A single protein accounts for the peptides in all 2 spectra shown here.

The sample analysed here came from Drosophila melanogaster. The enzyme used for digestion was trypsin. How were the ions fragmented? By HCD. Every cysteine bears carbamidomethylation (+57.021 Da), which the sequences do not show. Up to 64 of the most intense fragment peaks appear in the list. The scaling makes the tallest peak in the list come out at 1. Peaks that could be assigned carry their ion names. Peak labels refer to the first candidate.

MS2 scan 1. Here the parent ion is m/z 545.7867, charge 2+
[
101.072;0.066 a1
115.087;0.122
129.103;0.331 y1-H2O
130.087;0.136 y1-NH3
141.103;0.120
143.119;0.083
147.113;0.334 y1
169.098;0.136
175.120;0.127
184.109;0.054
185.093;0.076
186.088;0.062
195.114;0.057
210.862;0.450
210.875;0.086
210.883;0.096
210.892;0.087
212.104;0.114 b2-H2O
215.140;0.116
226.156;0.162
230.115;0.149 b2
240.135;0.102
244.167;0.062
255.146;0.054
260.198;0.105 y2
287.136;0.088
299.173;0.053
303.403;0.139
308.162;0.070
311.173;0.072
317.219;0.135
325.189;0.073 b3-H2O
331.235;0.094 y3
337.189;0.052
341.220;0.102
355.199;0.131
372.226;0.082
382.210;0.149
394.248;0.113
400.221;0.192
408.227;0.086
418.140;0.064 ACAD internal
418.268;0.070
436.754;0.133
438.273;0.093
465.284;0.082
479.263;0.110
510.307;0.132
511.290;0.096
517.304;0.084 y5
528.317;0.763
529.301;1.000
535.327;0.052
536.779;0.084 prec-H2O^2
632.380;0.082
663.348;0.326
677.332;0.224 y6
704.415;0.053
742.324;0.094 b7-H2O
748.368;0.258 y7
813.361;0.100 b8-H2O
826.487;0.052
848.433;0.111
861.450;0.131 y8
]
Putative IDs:
  QTLACADALK - near certain

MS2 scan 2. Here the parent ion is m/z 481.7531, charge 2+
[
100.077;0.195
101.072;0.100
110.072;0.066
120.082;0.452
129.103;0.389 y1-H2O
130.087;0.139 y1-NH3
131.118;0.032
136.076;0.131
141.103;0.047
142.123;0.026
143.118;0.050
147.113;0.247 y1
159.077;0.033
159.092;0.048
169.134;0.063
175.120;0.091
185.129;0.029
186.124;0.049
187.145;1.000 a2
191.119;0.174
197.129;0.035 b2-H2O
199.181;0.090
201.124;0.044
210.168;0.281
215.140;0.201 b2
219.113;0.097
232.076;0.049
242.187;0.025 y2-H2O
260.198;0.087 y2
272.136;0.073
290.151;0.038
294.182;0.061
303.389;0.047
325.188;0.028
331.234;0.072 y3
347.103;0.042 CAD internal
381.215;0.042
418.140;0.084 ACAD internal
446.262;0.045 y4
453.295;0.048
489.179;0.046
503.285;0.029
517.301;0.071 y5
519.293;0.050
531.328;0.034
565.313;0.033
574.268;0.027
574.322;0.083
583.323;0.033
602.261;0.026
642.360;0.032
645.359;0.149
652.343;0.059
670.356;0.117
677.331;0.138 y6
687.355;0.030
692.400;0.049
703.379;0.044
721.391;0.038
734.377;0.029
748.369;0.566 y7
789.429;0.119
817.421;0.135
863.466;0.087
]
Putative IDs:
  TLACADALK - near certain

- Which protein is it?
  HL08109p (Acaa, Q9VL70).

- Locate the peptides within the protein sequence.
  QTLACADALK (328-337), TLACADALK (329-337).

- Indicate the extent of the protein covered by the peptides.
  3% of the sequence (10 out of 398 residues).